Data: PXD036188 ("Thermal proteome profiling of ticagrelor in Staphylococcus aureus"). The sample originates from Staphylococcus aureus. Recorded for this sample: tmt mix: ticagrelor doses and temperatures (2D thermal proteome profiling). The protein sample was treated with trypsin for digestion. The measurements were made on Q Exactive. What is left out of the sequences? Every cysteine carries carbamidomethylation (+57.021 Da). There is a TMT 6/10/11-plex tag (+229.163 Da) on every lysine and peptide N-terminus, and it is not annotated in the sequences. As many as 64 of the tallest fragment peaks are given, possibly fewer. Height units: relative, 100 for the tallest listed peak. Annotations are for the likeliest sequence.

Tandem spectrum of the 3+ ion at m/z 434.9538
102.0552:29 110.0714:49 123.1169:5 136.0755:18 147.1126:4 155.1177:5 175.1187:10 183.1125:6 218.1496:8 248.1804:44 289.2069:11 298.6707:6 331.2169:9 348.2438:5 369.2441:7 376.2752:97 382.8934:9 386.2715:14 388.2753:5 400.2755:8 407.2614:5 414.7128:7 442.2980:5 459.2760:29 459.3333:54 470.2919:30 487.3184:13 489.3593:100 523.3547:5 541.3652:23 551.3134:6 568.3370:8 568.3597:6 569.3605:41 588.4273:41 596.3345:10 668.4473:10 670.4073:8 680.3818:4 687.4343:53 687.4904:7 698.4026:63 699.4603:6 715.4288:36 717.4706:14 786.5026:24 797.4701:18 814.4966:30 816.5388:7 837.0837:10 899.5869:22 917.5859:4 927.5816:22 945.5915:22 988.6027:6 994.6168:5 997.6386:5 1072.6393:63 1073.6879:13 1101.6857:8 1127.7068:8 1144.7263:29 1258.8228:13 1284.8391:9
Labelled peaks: y1 at 376.2752, y2 at 489.3593, y3 at 588.4273, y4 at 717.4706, y5 at 816.5388, y6 at 917.5859, b1 at 386.2715, b2 at 487.3184, b4 at 715.4288, b5 at 814.4966, b6 at 927.5816, y4-H2O at 699.4603, b2-NH3 at 470.2919, b3-NH3 at 569.3605, b4-NH3 at 698.4026, b5-NH3 at 797.4701, a4 at 687.4343, a5 at 786.5026, a6 at 899.5869, immonium E at 102.0552
Proposed peptide: RTVEVLK
Est. probability: 0.99
Elemental formula: C53[13C]8H109N13[15N]2O15 | Calculated mass: 1301.8437 Da | Intensity explained: 53% | Bonds covered: 6 of 6 | Taxon: Staphylococcus aureus | Precursor neutral mass: 1301.840 Da | Order taken from the database: none